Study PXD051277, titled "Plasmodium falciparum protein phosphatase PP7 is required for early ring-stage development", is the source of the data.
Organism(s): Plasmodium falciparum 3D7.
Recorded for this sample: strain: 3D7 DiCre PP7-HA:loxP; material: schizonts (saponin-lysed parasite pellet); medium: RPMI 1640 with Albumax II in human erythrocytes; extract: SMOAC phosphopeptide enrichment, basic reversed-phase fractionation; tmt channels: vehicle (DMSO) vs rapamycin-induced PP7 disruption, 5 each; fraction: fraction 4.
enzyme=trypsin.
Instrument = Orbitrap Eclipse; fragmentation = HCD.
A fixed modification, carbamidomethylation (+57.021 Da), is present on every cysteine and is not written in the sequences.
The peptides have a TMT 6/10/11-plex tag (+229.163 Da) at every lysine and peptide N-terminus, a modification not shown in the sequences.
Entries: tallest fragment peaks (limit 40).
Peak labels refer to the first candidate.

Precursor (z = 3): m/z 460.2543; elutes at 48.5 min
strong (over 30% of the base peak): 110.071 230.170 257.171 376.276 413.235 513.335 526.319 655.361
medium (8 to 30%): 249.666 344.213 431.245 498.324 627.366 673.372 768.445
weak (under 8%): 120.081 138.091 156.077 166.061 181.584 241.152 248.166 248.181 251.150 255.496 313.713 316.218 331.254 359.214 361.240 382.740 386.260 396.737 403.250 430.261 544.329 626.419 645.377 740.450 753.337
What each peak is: 376.276 is y1 +K, 513.335 is y2 +H, 257.171 is y2++, 626.419 is y3 +L, 313.713 is y3++, 344.213 is b1 +N, 753.337 is b4 +S[Phospho]IE, 413.235 is b2-H3PO4, 526.319 is b3-H3PO4, 655.361 is b4-H3PO4, 768.445 is b5-H3PO4, 316.218 is a1, 251.150 is int. LH, 110.071 is H immonium, 230.170 is tag ion
Possible peptides:
  NS[Phospho]IELHK, probability 95%
Mods: phosphorylation on S2; Elemental formula: C52[13C]8H102N13[15N]2O19P; Precursor mass error: -0.9 ppm; Explained intensity: 73%; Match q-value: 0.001; Observed mass: 1377.741 Da; Order not fixed by the main ion series: S2-E4